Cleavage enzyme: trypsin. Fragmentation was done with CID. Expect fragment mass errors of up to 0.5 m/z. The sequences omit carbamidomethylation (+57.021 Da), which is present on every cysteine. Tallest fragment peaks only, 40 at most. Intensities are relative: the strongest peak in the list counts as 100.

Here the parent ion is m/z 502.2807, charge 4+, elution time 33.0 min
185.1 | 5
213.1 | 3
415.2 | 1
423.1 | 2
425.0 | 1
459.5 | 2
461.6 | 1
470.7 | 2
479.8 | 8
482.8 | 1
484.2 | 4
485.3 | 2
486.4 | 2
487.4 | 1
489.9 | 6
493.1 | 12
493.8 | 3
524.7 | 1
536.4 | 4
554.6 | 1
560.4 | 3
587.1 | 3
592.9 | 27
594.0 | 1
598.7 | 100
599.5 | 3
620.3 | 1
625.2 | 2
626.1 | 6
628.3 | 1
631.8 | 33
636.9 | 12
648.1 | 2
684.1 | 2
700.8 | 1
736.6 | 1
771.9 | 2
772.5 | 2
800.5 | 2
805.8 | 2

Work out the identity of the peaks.
| m/z | ion |
|---|---|
| 479.8 | y8++ |
| 536.4 | y9++ |
| 636.9 | y11++ |
| 771.9 | y14++ |
| 560.4 | y15+++ |
| 598.7 | y16+++ |
| 631.8 | y17+++ |
| 213.1 | b2 |
| 592.9 | y16-H2O+++ or y10++ |

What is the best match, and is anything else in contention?
1. LVDK[+8.0142]AAQSNLIHSNK[+8.0142]ADR[+10.0083]	0.99

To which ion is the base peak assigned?
The m/z 598.7 peak is y16+++, meaning the last 16 residues (DKAAQSNLIHSNKADR), charge 3+.

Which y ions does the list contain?
y8, y9, y11, y14, y15, y16 and y17.

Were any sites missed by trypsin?
No.

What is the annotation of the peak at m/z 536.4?
The m/z 536.4 peak is y9++, meaning the last 9 residues (LIHSNKADR), charge 2+.